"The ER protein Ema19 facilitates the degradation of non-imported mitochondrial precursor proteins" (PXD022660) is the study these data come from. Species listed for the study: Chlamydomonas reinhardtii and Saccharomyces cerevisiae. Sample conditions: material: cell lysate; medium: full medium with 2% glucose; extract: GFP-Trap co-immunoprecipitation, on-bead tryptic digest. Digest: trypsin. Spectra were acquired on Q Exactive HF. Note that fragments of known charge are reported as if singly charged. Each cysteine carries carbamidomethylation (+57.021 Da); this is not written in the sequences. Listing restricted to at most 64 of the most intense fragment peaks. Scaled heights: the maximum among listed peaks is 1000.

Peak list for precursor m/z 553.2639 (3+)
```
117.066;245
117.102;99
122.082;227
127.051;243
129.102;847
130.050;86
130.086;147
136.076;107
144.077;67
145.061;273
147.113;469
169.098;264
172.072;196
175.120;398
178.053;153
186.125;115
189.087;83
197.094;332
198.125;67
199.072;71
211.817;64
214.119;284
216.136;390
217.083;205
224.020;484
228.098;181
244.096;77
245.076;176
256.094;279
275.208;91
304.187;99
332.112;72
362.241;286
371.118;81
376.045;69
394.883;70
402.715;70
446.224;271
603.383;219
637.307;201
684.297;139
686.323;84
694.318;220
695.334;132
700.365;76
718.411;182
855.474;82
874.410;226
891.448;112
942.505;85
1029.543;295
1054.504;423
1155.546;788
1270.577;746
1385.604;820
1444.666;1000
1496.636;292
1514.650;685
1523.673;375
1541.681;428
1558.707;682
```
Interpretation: VNGNDESSHDAGISKK
Chance of being right: 99%
Modified residues: none
Formula: C66H108N22O28
Matched intensity: 38%
Bond coverage: 12 of 15
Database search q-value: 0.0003
Source protein: DNA polymerase alpha catalytic subunit A (POL1, P13382)
Residues: 182-197
Observed mass: 1656.770 Da
Assigned peaks: y14 = 1444.666, y1-H2O = 129.102, y15 = 1558.707, y1 = 147.113, y15-NH3 = 1541.681, b2-NH3 = 197.094, y10 = 1029.543, y3 = 362.241, b2 = 214.119, y13++ = 694.318, y6 = 603.383, y12++ = 637.307, y7 = 718.411, y1-NH3 = 130.086, a2 = 186.125, y2 = 275.208, y9 = 942.505, y8 = 855.474, internal-DES = 332.112